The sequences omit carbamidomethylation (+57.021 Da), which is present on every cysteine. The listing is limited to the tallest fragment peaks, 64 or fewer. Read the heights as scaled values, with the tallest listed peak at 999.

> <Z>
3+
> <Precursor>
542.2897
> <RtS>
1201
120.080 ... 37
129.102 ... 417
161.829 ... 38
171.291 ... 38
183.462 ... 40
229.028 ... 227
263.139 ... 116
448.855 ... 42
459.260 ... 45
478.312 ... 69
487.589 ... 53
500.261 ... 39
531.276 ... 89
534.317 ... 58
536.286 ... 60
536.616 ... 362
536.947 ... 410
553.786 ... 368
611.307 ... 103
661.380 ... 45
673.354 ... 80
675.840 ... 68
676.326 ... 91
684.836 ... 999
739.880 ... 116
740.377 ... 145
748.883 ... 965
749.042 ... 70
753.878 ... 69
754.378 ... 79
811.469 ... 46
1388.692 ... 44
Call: KKFDSSRDRNKPF (99%)
PTMs: none; Chemical formula: C71H113N23O21; Mass error: -0.5 ppm; Matched intensity: 80%; Cleavages seen: 6 of 12; Order not shown by the fragments: S5-D8, R9-K11, P12-F13
Fragment ions:
y11(2+)	684.836
y12(2+)	748.883
b2(2+)	129.102
precursor-NH3(3+) 13C	536.947
y9(2+)	553.786
precursor-NH3(3+)	536.616
y12-NH3(2+)	740.377
y2	263.139
y12-H2O(2+)	739.880
y10(2+)	611.307
b6-NH3	676.326
b11-NH3(2+)	673.354
precursor-H2O(3+)	536.286
y5	661.380
F immonium	120.080

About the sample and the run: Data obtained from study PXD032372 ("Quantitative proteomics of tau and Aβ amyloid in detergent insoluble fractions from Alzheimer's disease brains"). Source species: Homo sapiens. 1% sarkosyl extraction of frontal cortex, 100,000g pellet, trypsin or Lys-N digestion, stable isotope labelled standards, label-free LC-MS/MS on Orbitrap. Recorded for this sample: material: frontal cortex; clinical group: Alzheimer's disease. The enzyme used for digestion was Lys-N. The spectra come from Orbitrap Eclipse, and fragmentation was by HCD.